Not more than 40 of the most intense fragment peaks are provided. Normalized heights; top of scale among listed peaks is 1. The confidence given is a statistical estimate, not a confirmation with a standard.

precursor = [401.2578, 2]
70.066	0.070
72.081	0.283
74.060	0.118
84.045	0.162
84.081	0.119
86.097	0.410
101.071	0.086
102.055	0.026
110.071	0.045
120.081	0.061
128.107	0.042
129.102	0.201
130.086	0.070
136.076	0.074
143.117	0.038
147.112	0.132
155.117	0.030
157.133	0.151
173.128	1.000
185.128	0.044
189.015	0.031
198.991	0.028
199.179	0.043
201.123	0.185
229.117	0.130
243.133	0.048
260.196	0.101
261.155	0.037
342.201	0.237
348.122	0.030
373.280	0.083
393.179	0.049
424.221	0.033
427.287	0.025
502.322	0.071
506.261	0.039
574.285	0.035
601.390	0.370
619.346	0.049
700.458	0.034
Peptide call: TVVELIK - 99%
Molecular formula: C37H68N8O11; Calculated mass: 800.5008 Da; Precursor mass error: +0.4 ppm; Explained intensity: 78%; Cleavages seen: 6 of 6; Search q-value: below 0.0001; Species: Saccharomyces cerevisiae
Peak annotations: a2 at 173.128, L/I immonium at 86.097, y5 at 601.390, V immonium at 72.081, internal-VEL at 342.201, y1-H2O at 129.102, b2 at 201.123, E-H2O immonium at 84.045, y1 at 147.112, internal-VE at 229.117, K-NH3 immonium at 84.081, a1 at 74.060, y2 at 260.196, y3 at 373.280, y4 at 502.322, y1-NH3 at 130.086, internal-EL at 243.133, y6 at 700.458, E immonium at 102.055

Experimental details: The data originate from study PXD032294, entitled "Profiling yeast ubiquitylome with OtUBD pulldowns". In terms of species, the sample is from Saccharomyces cerevisiae. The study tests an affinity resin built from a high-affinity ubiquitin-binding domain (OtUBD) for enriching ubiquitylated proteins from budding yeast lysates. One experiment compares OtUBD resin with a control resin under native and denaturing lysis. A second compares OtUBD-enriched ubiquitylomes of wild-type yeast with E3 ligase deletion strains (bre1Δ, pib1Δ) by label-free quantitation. Sample details: material: whole cell lysate, affinity pulldown eluate; medium: YPD; time: mid-exponential phase. Digestion of the proteins employed trypsin. The spectra were recorded on Q Exactive.